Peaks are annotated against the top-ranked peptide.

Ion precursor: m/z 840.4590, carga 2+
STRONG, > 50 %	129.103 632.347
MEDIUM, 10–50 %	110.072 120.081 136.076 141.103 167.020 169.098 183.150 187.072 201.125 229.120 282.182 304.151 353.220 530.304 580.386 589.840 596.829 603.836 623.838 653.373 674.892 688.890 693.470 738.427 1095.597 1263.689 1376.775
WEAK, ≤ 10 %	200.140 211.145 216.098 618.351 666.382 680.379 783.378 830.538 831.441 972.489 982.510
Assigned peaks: y3 304.151, b2 169.098, b3 282.182, b4 353.220, b6 580.386, b7 693.470, b8 830.538, b10(2+) 530.304, b11(2+) 603.836, b12 1263.689, b12(2+) 632.347, b13 1376.775, b13(2+) 688.890, b14(2+) 738.427, y2-H2O 187.072, b12-NH3(2+) 623.838, b13-NH3(2+) 680.379, a2 141.103, internal PL-CO 183.150, internal AK 200.140, internal VE-CO 201.125, internal PL 211.145, internal VE 229.120, H immonium 110.072, F immonium 120.081
Likeliest peptide: APLAKVIHDNFGIVEG
Confidence in the match: confident, 99%
Could also be: none close
Modifications: none; Precursor error: -0.5 ppm; Backbone bonds with an ion: 11 of 15; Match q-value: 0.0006; Protein: Glyceraldehyde-3-phosphate dehydrogenase (GAPDH, P04406); Protein's organism: Homo sapiens; Observed mass: 1678.903 Da; Order not shown by the fragments: A1-P2, K5-V6, D9-N10, E15-G16

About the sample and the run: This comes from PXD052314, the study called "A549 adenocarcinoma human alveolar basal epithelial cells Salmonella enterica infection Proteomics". Organisms in this study: Escherichia coli and Homo sapiens. Sample conditions: strain: A549; material: cells. There was no protease digestion in this experiment. Instrument used: Orbitrap Exploris 480. Fragmentation used: HCD.